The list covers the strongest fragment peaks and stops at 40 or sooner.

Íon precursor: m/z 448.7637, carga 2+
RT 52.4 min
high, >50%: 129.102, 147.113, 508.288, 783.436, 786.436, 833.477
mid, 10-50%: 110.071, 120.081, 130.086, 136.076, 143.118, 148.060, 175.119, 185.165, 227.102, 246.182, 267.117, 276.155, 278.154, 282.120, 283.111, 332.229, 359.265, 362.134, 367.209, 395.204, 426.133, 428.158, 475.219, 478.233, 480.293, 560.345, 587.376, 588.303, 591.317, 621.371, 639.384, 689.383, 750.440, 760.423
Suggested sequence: IGSHILKE
Confidence: 0.99
Mods: none; Mass error: +0.1 ppm; Bonds covered: 6 of 7; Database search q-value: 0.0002; Measured neutral mass: 895.513 Da
Assignments: y1+ = 148.060, y2+ = 276.155, y5+ = 639.384, y7+ = 783.436, b4+ = 395.204, b5+ = 508.288, b6+ = 621.371, a2+ = 143.118, a4+ = 367.209, a5+ = 480.293, internal GSH = 282.120, immonium H = 110.071

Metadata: The digestion used trypsin. Instrument used: Orbitrap Exploris 480.